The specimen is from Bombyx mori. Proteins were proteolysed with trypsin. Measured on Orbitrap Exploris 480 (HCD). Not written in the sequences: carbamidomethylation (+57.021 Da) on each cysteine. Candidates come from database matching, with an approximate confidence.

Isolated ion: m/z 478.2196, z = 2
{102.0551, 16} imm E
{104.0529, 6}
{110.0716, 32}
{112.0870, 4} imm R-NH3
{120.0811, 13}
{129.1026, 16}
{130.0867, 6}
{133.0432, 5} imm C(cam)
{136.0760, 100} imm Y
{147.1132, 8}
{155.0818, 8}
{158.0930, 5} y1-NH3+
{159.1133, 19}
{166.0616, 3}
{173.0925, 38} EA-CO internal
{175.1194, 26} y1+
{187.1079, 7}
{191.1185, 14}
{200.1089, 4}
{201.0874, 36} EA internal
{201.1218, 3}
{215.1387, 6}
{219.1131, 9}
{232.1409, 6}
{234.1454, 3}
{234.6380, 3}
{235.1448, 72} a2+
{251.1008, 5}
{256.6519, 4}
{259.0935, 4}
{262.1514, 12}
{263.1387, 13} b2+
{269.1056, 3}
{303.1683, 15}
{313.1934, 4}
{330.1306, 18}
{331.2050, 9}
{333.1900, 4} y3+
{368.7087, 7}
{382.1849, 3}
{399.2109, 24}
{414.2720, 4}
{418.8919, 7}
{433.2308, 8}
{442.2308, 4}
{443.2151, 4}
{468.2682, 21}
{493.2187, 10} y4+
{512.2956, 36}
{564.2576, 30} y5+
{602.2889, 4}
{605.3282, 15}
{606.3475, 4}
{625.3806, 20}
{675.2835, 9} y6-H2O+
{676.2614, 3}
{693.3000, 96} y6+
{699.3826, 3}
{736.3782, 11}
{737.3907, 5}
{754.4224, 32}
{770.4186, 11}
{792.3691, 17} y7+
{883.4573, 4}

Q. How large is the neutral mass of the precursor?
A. Result 954.425 Da; calc: (m/z − 1.00728) × 2.

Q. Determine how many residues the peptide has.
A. Residue count: 8.

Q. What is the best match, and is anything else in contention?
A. YVEACSAR
Probability: 0.99